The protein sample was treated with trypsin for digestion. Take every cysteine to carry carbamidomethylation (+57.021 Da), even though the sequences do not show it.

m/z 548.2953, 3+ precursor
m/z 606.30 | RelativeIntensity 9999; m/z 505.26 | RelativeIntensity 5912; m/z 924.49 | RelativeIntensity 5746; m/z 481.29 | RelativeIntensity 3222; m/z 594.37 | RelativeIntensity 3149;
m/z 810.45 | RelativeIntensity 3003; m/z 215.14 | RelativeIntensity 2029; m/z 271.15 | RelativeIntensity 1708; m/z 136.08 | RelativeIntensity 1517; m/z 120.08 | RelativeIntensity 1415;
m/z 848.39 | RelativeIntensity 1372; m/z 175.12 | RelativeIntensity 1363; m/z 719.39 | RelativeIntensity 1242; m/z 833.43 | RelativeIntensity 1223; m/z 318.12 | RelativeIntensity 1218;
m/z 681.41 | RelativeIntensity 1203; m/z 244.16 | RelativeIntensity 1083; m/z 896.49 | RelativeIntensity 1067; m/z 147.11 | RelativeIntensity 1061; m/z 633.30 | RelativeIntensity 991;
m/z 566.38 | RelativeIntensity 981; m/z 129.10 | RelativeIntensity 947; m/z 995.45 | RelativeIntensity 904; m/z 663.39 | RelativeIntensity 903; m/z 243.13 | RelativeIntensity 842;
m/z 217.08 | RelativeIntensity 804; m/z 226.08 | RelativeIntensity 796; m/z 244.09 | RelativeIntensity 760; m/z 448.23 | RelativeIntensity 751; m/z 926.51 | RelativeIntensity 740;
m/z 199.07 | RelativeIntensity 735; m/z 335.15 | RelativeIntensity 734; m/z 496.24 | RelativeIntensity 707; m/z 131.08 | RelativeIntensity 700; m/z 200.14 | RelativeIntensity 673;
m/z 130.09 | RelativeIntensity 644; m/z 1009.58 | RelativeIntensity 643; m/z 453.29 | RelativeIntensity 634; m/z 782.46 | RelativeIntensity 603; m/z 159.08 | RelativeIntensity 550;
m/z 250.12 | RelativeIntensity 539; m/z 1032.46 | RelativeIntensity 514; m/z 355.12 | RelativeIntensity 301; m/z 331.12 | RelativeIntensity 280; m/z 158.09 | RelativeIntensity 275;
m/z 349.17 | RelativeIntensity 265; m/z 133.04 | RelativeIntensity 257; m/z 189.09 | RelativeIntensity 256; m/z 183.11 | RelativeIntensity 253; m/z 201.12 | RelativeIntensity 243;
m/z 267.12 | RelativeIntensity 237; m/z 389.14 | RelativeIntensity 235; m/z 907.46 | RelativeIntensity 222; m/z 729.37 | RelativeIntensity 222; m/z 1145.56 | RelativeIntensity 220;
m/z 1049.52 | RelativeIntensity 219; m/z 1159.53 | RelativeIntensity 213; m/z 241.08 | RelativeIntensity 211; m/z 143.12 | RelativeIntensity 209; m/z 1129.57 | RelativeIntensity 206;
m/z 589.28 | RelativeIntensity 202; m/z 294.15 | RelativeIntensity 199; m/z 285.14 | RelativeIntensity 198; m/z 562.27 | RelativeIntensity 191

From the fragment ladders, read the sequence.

The precursor, m/z 548.2953 with charge state 3+, has neutral mass 1641.864 Da.

y ladder, starting at 19.018 for water plus a proton, read from the C-terminus:
y1 175.12: +156.10 = R
y2 335.15: +160.03 = C(+57.02)
y3 448.23: +113.08 = L/I
y4 505.26: +57.03 = G
y5 606.30: +101.04 = T
y6 719.39: +113.09 = L/I
y7 833.43: +114.04 = N
Last y ion to MH+: 809.44 = an open gap

b ladder, starting at 1.007 for a proton, read from the N-terminus:
b2 271.15: +270.14 = tentatively N + R, order unknown
b4 481.29: +210.14 = tentatively L/I + P, order unknown
b5 594.37: +113.08 = L/I
b6 681.41: +87.04 = S
b7 810.45: +129.04 = E
b8 924.49: +114.04 = N

So far the sequence reads (270.14 Da)(210.14 Da)LSENLTGLCR, with masses in place of the unread parts. I and L are not distinguished.

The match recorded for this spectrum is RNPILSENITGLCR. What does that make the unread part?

270.14: RN, 270.144 by calculation
210.14: PI, 210.137 by calculation
The whole peptide comes to 1641.862 Da, against 1641.864 measured.

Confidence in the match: 0.99
Marked peaks: y1 (175.12), y2 (335.15), y3 (448.23), y4 (505.26), y5 (606.30), y6 (719.39), y7 (833.43), b2 (271.15), b4 (481.29), b5 (594.37), b6 (681.41), b7 (810.45), b8 (924.49), y1-NH3 (158.09), y2-NH3 (318.12), y5-NH3 (589.28), y10-NH3 (1145.56), b6-H2O (663.39), b8-NH3 (907.46), a4 (453.29), a5 (566.38), a7 (782.46), a8 (896.49), internal-TG-CO (131.08), internal-TG (159.08), internal-LS-H2O (183.11), internal-SE-CO (189.09), internal-SE-H2O (199.07), internal-LS (201.12), internal-IT (215.14), internal-SE (217.08), internal-EN-H2O (226.08), internal-EN (244.09), internal-SEN (331.12), immonium C(cam) (133.04)